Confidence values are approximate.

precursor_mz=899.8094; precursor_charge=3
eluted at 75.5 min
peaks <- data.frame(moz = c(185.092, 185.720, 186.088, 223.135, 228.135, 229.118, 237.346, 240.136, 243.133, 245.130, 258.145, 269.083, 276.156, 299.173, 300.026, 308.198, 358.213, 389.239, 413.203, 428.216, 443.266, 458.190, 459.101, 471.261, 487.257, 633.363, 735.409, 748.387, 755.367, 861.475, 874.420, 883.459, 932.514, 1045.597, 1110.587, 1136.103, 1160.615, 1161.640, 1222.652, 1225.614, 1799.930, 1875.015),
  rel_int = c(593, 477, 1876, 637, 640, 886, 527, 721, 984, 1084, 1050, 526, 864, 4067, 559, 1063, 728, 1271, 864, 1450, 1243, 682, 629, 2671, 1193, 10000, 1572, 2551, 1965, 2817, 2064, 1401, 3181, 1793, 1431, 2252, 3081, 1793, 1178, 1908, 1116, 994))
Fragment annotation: 276.16 (y2); 389.24 (y3); 633.36 (y5); 748.39 (y6); 861.48 (y7); 932.51 (y8); 1045.60 (y9); 1160.62 (y10); 1799.93 (y16); 186.09 (b2); 299.17 (b3); 428.22 (b4); 735.41 (b7); 258.15 (y2-H2O); 185.09 (internal PS); 228.14 (internal NL); 229.12 (internal ID); 243.13 (internal LE); 245.13 (internal PF); 308.20 (internal PPL); 358.21 (internal PFL); 413.20 (internal PSID); 458.19 (internal DNLD); 471.26 (internal PPLY); 487.26 (internal PFLE)
Best hit: NALEPPLYPSIDNLDLAIDPFLEK (prob. 99%)
Mods: none | Formula: C125H193N27O39 | Theoretical neutral mass: 2696.3949 Da | Precursor error: +4.2 ppm | Intensity explained: 70% | Backbone bonds with an ion: 13 of 23 | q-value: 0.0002 | Residues the ladder does not order: N1-A2, P5-L7, P9-L14, P20-F21, E23-K24

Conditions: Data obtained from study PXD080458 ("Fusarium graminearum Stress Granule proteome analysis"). The origin of the sample is Fusarium graminearum. Recorded for this sample: extract: stress granule-enriched fraction. Proteolysis: trypsin. Instrument = Q Exactive.